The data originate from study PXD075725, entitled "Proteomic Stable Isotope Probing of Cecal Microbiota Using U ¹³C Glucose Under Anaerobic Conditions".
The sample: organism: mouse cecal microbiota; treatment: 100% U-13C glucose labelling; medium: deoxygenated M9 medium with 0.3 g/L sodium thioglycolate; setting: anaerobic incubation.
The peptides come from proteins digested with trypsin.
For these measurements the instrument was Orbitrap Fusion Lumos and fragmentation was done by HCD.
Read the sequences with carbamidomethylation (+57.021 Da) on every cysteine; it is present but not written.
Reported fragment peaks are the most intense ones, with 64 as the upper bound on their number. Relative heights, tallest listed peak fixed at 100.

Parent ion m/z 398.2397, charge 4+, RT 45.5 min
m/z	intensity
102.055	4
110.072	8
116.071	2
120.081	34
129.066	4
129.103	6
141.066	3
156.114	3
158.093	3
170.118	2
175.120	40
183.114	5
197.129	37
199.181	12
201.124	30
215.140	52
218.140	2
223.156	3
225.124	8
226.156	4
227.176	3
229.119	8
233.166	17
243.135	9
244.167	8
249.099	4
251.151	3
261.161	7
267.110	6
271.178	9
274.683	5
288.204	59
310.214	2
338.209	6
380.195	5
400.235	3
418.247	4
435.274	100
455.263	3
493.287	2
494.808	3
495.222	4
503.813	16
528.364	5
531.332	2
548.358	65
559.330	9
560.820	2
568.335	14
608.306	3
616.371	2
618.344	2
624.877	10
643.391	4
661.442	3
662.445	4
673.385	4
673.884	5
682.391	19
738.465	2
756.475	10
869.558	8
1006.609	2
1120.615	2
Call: ILDIEHLLDRKPK [confident]
PTMs: none | Formula: C72H124N20O20 | Precursor mass error: -0.2 ppm | Matched intensity: 23% | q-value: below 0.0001 | Observed mass: 1588.930 Da | Order not fixed by the main ion series: R10-K11, P12-K13
Peak identities:
102.055	4	immonium E
110.072	8	immonium H
116.071	2	none
120.081	34	none
129.066	4	none
129.103	6	y1-H2O
141.066	3	none
156.114	3	none
158.093	3	none
170.118	2	none
175.120	40	none
183.114	5	none
197.129	37	none
199.181	12	a2
201.124	30	none
215.140	52	none
218.140	2	none
223.156	3	none
225.124	8	none
226.156	4	y2-H2O
227.176	3	b2
229.119	8	none
233.166	17	none
243.135	9	none
244.167	8	y2
249.099	4	none
251.151	3	none
261.161	7	none
267.110	6	none
271.178	9	none
274.683	5	none
288.204	59	none
310.214	2	none
338.209	6	none
380.195	5	IEH internal
400.235	3	none
418.247	4	none
435.274	100	none
455.263	3	y11+++
493.287	2	none
494.808	3	y8-H2O++
495.222	4	DIEH internal
503.813	16	y8++
528.364	5	y4
531.332	2	none
548.358	65	none
559.330	9	y9-H2O++
560.820	2	none
568.335	14	y9++
608.306	3	none
616.371	2	none
618.344	2	none
624.877	10	y10++
643.391	4	y5
661.442	3	none
662.445	4	none
673.385	4	y11-H2O++
673.884	5	y11-H2O++ 13C
682.391	19	y11++
738.465	2	y6-H2O
756.475	10	y6
869.558	8	y7
1006.609	2	none
1120.615	2	none